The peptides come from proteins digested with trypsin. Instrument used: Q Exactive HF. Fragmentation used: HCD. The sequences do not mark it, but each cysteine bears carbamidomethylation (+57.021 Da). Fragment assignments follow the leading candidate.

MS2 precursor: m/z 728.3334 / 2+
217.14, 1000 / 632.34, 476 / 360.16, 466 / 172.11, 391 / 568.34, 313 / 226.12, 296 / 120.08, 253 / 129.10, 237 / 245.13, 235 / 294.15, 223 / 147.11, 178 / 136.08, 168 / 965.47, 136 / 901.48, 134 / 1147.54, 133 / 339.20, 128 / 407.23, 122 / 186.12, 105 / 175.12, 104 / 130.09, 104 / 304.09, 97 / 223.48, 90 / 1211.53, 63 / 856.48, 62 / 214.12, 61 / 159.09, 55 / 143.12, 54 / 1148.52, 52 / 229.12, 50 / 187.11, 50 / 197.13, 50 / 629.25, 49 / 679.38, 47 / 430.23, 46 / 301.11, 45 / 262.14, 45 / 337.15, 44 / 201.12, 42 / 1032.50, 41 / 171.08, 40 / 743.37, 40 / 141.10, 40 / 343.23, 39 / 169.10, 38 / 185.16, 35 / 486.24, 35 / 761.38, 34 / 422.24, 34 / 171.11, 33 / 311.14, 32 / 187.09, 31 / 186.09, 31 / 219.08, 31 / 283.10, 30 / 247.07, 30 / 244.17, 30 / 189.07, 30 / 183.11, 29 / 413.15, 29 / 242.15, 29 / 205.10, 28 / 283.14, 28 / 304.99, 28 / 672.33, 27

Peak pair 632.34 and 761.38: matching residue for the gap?
Taking the difference yields 129.04, in agreement with glutamate (E), residue mass 129.04.

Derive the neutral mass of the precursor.
Subtract 1.00728 from the m/z and multiply the result by 2: 1454.652 Da.

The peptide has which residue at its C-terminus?
Lysine, written K.

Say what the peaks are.
m/z 147.11: y1
m/z 294.15: y2
m/z 407.23: y3
m/z 632.34: y5
m/z 761.38: y6
m/z 965.47: y8
m/z 1211.53: y10
m/z 245.13: b2
m/z 360.16: b3
m/z 129.10: y1-H2O
m/z 130.09: y1-NH3
m/z 343.23: y3-CH4SO
m/z 568.34: y5-CH4SO
m/z 743.37: y6-H2O
m/z 901.48: y8-CH4SO
m/z 1147.54: y10-CH4SO
m/z 217.14: a2
m/z 189.07: internal-MG
m/z 201.12: internal-LD-CO
m/z 205.10: internal-GF
m/z 219.08: internal-DM-CO
m/z 226.12: internal-PQ
m/z 229.12: internal-LD
m/z 242.15: internal-QI
m/z 247.07: internal-DM
m/z 304.09: internal-DMG
m/z 339.20: internal-PQI
m/z 120.08: Imm-F

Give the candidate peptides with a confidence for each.
* MLDMGFEPQIM[+15.9949]K	near certain

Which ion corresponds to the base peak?
m/z 217.14 = a2; the first 2 residues (ML), charge 1+, minus CO.

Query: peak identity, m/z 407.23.
m/z 407.23 is assigned as y3, that is, the last 3 residues (IMK), charge 1+.

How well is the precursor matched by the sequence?
The theoretical m/z is 728.3377, which gives an error of -5.9 ppm.

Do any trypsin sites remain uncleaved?
There are none.